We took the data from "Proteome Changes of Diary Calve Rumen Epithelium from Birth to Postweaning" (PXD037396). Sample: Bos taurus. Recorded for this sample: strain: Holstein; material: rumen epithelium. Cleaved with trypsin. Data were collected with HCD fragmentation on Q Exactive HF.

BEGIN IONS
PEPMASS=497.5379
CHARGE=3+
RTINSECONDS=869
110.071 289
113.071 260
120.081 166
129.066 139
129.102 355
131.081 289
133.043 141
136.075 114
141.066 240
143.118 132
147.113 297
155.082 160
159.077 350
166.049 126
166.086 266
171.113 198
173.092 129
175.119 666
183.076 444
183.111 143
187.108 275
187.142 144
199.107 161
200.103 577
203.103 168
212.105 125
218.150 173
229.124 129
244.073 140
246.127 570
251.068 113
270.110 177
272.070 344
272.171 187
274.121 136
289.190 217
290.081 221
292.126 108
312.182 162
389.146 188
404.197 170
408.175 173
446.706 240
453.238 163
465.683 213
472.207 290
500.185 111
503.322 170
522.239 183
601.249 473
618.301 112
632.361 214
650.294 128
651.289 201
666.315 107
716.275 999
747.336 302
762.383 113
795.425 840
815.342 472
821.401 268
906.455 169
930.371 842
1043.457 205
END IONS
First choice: GTEC(cam)LDVDEC(cam)HR - 99%
Calculated monoisotopic mass: 1489.5926 Da | Share of listed intensity explained: 38% | Protein's organism: Bos taurus | Residues whose order the peaks leave open: G1-T2, E3-C4
Marked peaks: 716.275 y5 | 930.371 y7 | 175.119 y1 | 601.249 y4 | 815.342 y6 | 159.077 b2 | 472.207 y3 | 110.071 imm H | 131.081 a2 | 141.066 b2-H2O | 465.683 y7(2+) | 1043.457 y8 | 389.146 int C(cam)LD | 270.110 b3-H2O | 408.175 y6(2+) | 312.182 y2 | 133.043 imm C(cam) | 292.126 y4-H2O(2+)